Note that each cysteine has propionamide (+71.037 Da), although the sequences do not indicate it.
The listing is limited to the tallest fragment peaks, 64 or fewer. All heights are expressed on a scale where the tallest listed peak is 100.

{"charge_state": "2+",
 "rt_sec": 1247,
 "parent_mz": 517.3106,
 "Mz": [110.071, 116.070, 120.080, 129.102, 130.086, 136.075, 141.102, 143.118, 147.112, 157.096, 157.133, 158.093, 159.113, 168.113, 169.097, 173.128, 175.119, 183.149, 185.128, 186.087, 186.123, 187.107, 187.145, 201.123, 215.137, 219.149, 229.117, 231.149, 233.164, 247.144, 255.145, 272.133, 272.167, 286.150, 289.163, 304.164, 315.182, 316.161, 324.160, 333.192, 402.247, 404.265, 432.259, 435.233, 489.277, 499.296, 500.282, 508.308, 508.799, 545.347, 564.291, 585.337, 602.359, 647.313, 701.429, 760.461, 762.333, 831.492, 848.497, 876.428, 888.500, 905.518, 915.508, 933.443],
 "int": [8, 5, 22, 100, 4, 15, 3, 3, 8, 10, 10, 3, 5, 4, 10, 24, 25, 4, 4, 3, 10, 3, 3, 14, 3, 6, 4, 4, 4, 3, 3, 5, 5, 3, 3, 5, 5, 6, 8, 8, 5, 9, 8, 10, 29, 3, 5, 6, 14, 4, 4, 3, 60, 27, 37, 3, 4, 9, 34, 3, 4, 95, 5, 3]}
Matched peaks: 175.119 = y1 +R; 289.163 = y2 +N; 402.247 = y3 +L; 489.277 = y4 +S; 602.359 = y5 +L; 701.429 = y6 +V; 848.497 = y7 +F; 905.518 = y8 +G; 186.123 = b2 +KG; 333.192 = b3 +F; 432.259 = b4 +V; 545.347 = b5 +L; 158.093 = y1-NH3; 272.133 = y2-NH3; 585.337 = y5-NH3; 168.113 = b2-H2O; 169.097 = b2-NH3; 315.182 = b3-H2O; 316.161 = b3-NH3; 404.265 = a4; 508.308 = p-H2O^2; 508.799 = p-NH3^2; 173.128 = internal-LS-CO; 201.123 = internal-LS; 219.149 = internal-FV-CO; 247.144 = internal-FV; 304.164 = internal-GFV; 120.080 = immonium F
Top hit: KGFVLSLNR [0.99]
Modifications: none | Precursor mass error: -1.3 ppm | Intensity explained: 60% | Bonds covered: 8 of 8 | Precursor neutral mass: 1032.607 Da | Stretches of unproven order: none

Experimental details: For digestion, trypsin was used. Instrument and fragmentation method: Orbitrap Exploris 240, HCD.